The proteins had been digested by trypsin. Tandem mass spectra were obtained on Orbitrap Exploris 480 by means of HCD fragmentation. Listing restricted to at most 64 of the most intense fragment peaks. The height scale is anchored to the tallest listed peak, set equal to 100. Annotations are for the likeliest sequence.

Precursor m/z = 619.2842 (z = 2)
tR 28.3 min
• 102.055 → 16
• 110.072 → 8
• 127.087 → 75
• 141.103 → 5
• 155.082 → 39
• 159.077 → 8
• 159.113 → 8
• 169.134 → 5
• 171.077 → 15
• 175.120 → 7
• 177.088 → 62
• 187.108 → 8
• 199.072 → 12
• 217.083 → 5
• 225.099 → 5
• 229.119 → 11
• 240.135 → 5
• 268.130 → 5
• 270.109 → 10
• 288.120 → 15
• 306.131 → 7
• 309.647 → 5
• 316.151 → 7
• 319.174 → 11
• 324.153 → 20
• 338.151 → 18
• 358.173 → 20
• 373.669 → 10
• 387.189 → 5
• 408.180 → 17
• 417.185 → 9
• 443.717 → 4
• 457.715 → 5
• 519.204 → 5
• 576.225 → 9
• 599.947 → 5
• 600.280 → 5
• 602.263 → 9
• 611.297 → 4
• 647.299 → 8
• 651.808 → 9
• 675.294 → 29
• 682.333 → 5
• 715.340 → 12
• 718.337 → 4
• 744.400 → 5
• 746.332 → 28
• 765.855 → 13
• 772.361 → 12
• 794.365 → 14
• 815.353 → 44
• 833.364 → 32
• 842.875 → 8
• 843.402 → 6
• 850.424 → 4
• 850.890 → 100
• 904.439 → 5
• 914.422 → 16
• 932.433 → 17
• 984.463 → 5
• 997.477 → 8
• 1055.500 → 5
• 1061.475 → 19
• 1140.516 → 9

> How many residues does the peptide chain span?
12 residues long.

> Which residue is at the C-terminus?
It is alanine (A).

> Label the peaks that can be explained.
102.055 imm. E; 110.072 imm. H; 159.077 y_2-H2O+; 159.113 int SV-CO; 177.088 y_2+; 187.108 int SV; 199.072 int ES-H2O; 217.083 int ES; 225.099 b_2+; 229.119 int VE; 288.120 y_3-H2O+; 306.131 y_3+; 316.151 int SVE; 338.151 b_6++; 373.669 b_7++; 387.189 y_4-H2O+; 408.180 b_8-H2O++; 417.185 b_8++; 457.715 b_9-H2O++; 519.204 b_4+; 576.225 b_5+; 611.297 b_6-CH4SO+; 647.299 a_6+; 675.294 b_6+; 682.333 b_7-CH4SO+; 718.337 a_7+; 746.332 b_7+; 815.353 b_8-H2O+; 833.364 b_8+; 904.439 a_9+; 914.422 b_9-H2O+; 932.433 b_9+; 997.477 b_10-CH4SO+; 1061.475 b_10+

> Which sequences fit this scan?
HSFM[Oxidation]GVASVESA
Estimated confidence: firm
Next best: -

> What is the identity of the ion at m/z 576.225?
At m/z 576.225: b_5+, corresponding to the first 5 residues (HSFMG), charge 1+.

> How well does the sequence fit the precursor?
m/z (calc) = 619.2795; error = +7.6 ppm.

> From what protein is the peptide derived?
Alpha-2-HS-glycoprotein (AHSG, A0A8C8WQ10, Panthera leo), residues 311 to 322; the same sequence is also encoded elsewhere (other genes: 2).

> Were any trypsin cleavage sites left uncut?
Zero missed sites.